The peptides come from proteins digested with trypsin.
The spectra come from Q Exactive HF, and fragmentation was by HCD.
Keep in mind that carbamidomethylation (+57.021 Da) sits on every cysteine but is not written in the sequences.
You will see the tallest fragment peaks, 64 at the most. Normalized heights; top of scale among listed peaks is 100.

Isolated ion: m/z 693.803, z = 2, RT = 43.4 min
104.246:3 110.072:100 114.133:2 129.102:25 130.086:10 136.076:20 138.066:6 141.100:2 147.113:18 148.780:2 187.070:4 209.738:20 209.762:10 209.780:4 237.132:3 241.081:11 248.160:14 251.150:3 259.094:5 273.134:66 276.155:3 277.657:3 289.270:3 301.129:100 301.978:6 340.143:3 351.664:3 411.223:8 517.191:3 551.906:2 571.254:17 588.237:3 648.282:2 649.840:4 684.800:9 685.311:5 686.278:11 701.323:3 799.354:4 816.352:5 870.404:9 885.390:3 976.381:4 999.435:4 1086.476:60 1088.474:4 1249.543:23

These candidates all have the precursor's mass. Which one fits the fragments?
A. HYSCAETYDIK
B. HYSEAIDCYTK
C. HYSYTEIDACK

B, that is, HYSEAIDCYTK. Totals of matched b and y ions: 5 for A, 14 for B and 5 for C.

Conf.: almost certain
Identified fragments: 110.072 (Imm-H) | 129.102 (y1-H2O+) | 130.086 (y1-NH3+) | 136.076 (Imm-Y) | 147.113 (y1+) | 248.160 (y2+) | 273.134 (a2+) | 301.129 (b2+) | 411.223 (y3+) | 571.254 (y4+) | 588.237 (b5+) | 684.800 (parent-H2O++) | 686.278 (y5+) | 701.323 (b6+) | 816.352 (b7+) | 870.404 (y7+) | 976.381 (b8+) | 999.435 (y8+) | 1086.476 (y9+) | 1249.543 (y10+)